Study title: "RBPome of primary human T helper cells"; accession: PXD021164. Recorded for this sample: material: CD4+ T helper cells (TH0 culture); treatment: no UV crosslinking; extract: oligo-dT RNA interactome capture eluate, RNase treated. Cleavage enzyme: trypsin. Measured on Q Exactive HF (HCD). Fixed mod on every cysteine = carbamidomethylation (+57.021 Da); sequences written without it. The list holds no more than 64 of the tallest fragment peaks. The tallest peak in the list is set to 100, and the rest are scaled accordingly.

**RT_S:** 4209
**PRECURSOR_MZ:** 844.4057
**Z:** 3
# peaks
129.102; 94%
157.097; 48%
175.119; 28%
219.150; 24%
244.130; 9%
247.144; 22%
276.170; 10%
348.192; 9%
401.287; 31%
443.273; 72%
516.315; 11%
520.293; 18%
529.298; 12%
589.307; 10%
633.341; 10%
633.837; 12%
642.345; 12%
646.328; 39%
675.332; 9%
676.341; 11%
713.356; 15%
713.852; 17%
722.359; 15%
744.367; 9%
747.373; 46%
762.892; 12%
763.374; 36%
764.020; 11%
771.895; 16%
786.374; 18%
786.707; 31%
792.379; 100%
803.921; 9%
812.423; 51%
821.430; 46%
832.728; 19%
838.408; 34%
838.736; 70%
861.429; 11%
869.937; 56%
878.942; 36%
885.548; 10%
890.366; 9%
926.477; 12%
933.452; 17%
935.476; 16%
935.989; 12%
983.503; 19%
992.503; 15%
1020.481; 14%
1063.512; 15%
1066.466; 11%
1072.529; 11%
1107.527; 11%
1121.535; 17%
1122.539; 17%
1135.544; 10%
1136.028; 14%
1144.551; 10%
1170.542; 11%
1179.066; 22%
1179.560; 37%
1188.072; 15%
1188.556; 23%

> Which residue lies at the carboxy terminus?
R, that is, arginine.

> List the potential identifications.
GVSGSCNIDVVCPEGDGRRDIIR
Estimated confidence: confident, 99%
Also possible: n/a

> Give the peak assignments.
y21(3+): 792.379
a2: 129.102
y7(2+): 443.273
precursor-NH3(3+): 838.736
y15-H2O(2+): 869.937
y14-H2O(2+): 812.423
b2: 157.097
y14(2+): 821.430
y21-NH3(2+): 1179.560
y13-NH3(2+): 763.374
y15(2+): 878.942
precursor-H2O(3+): 838.408
y3: 401.287
y1: 175.119
b22(2+): 1179.066
y17-H2O(2+): 983.503
y9-H2O(2+): 520.293
y12-NH3(2+): 713.852
y16(2+): 935.476
y13(2+): 771.895
y18-H2O(2+): 1063.512
y12-H2O(2+): 713.356
y17(2+): 992.503
y12(2+): 722.359
y21(2+): 1188.072
y20-NH3(2+): 1136.028
y16-H2O(2+): 926.477
y13-H2O(2+): 762.892
y11(2+): 642.345
y11-NH3(2+): 633.837
y9(2+): 529.298
y4: 516.315
y19-NH3(2+): 1107.527
b22-NH3(2+): 1170.542
y18(2+): 1072.529
y11-H2O(2+): 633.341
y20-H2O(2+): 1135.544
y20(2+): 1144.551
y7: 885.548
b3: 244.130
b9: 890.366